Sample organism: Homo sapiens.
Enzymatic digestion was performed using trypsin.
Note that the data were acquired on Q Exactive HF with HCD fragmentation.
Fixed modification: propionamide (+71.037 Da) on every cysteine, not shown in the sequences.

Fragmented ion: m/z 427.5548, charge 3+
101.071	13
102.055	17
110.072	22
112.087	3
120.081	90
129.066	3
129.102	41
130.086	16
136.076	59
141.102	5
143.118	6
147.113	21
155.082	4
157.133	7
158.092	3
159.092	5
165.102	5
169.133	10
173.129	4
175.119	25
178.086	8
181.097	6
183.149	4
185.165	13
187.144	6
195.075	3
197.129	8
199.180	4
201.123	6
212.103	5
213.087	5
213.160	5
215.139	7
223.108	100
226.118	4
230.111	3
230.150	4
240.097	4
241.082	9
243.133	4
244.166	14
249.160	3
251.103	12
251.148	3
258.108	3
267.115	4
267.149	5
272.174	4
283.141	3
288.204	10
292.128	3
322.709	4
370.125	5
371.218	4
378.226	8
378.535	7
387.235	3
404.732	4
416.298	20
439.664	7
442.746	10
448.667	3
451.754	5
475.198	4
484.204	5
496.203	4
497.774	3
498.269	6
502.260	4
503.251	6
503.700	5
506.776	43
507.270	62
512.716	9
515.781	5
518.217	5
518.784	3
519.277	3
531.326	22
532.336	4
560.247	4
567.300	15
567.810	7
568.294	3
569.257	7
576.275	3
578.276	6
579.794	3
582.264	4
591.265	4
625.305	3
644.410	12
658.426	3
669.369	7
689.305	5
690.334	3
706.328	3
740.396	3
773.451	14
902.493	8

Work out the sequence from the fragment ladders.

The precursor sits at m/z 427.5548 with charge 3+, so the neutral mass is 1279.643 Da.

With water plus a proton (19.018) as the starting point, the y ladder from the C-terminus reads:
y1 175.119: +156.101 = R
y2 288.204: +113.085 = L/I
y3 416.298: +128.094 = K
y4 531.326: +115.028 = D
y5 644.410: +113.084 = L/I
y6 773.451: +129.041 = E
y7 902.493: +129.042 = E
From the final y ion to the whole peptide (MH+): 378.16 = a stretch that the mass alone does not identify

The steps fix [gap 378.16]EELDKLR, where a mass stands for residues that they leave open. Leu and Ile weigh the same, so both are written L.

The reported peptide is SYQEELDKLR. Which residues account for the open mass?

Gap 378.16 -> SYQ (378.154)
Whole peptide: calculated 1279.641 Da, measured 1279.643.

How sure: 99%
Marked peaks:
* 101.071 = imm Q
* 102.055 = imm E
* 112.087 = imm R-NH3
* 136.076 = imm Y
* 158.092 = y1-NH3
* 175.119 = y1
* 215.139 = EL-CO internal
* 223.108 = a2
* 240.097 = QE-H2O internal
* 243.133 = EL internal
* 251.103 = b2
* 258.108 = QE internal
* 288.204 = y2
* 292.128 = YQ internal
* 322.709 = y5++
* 378.226 = y6-H2O++
* 416.298 = y3
* 442.746 = y7-H2O++
* 451.754 = y7++
* 506.776 = y8-H2O++
* 507.270 = y8-NH3++
* 515.781 = y8++
* 531.326 = y4
* 644.410 = y5
* 773.451 = y6
* 902.493 = y7